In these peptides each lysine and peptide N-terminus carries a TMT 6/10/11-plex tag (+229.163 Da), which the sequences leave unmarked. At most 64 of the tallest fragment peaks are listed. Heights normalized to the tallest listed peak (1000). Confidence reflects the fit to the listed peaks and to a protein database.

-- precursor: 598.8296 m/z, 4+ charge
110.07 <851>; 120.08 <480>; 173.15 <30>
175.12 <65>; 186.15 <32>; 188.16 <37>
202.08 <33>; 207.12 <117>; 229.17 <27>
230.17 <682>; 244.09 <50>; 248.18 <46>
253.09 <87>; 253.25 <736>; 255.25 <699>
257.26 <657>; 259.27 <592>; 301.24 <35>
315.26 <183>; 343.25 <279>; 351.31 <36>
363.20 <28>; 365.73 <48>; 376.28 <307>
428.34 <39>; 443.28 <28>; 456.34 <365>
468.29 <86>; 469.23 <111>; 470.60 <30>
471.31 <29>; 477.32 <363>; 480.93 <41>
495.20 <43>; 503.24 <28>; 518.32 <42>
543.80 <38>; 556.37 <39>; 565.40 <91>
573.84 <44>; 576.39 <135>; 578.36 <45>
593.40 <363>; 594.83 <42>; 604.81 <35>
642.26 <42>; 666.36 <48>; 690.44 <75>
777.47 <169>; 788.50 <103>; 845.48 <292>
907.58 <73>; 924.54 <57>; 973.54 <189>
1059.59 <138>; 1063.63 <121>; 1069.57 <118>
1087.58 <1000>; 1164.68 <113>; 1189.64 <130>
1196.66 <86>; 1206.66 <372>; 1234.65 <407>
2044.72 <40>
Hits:
  IIHHDQNFPHFSNVTK - very high
Elemental formula: C104[13C]8H168N28[15N]2O28 | Matched intensity: 62% | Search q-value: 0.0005 | Species: Pisum sativum | Neutral mass: 2391.289 Da | Cleavage: one end was not made by the enzyme | Order not shown by the fragments: none
Annotation:
m/z 1087.58: b7
m/z 110.07: imm(H)
m/z 230.17: whole tag
m/z 120.08: imm(F)
m/z 1234.65: b8
m/z 1206.66: a8
m/z 456.34: b2
m/z 477.32: y2
m/z 593.40: b3
m/z 376.28: y1
m/z 845.48: b5
m/z 343.25: b1
m/z 973.54: b6
m/z 315.26: a1
m/z 777.47: y5
m/z 1059.59: a7
m/z 576.39: y3
m/z 1069.57: b7-H2O
m/z 565.40: a3
m/z 253.09: internal HD
m/z 690.44: y4
m/z 924.54: y6
m/z 244.09: internal DQ
m/z 666.36: b9(2+)
m/z 365.73: b4(2+)
m/z 495.20: internal HDQN
m/z 428.34: a2
m/z 202.08: internal SN
m/z 363.20: b7(3+)
m/z 503.24: internal IHHD

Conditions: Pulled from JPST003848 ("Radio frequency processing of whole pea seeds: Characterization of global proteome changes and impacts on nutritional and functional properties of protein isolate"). The biological material was derived from Lathyrus oleraceus subsp. oleraceus. Sample details: material: seed protein isolate. The protease here was trypsin. The spectra were recorded on Q Exactive.